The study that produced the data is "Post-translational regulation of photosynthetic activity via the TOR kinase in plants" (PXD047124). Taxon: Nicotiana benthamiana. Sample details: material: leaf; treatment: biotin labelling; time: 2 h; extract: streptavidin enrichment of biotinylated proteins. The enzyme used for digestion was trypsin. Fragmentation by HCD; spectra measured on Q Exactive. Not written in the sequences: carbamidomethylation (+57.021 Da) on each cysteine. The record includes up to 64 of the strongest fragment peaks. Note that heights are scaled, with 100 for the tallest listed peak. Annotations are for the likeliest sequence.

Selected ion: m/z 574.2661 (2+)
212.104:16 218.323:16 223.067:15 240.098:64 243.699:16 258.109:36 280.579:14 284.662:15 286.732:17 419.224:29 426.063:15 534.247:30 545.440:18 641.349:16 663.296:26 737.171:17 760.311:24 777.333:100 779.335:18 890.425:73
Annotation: 419.22 [y4]; 534.25 [y5 +D]; 663.30 [y6 +E]; 777.33 [y7 +N]; 890.43 [y8 +L]; 258.11 [b2 +EQ]; 760.31 [y7-NH3]; 240.10 [b2-H2O]
Assignment: EQLNEDFPVG - near certain, 99%
Modifications: none
Monoisotopic mass: 1146.5193 Da
Share of listed intensity explained: 66%
Cleavages seen: 5 of 9
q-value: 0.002
Termini: one end was not made by the enzyme
Order taken from the database: E1-Q2, F7-G10